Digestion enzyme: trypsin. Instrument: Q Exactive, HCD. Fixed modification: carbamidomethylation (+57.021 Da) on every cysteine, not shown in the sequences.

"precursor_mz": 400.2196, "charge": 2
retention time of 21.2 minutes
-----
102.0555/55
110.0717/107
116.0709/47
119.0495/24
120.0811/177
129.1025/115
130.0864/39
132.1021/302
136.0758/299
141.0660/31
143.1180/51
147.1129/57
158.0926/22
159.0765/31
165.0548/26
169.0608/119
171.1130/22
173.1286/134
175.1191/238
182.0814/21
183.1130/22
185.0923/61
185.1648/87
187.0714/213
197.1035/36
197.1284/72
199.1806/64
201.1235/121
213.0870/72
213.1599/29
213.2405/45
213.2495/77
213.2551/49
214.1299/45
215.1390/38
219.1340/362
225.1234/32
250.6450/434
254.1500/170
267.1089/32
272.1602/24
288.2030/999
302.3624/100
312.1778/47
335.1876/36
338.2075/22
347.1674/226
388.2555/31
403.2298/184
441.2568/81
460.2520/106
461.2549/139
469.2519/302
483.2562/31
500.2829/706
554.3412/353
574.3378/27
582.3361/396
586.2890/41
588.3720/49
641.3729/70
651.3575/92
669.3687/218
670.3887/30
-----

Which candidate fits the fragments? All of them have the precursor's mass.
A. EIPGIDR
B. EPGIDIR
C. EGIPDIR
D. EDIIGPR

Best fit: C
Counting the matched b and y ions gives 4 for A, 4 for B, 7 for C and 2 for D.

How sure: 99%
Assignments: 102.0555 = a1; 158.0926 = y1-NH3; 159.0765 = a2; 169.0608 = b2-H2O; 175.1191 = y1; 187.0714 = b2; 250.6450 = y4^2+; 272.1602 = a3; 288.2030 = y2; 403.2298 = y3; 483.2562 = y4-NH3; 500.2829 = y4; 670.3887 = y6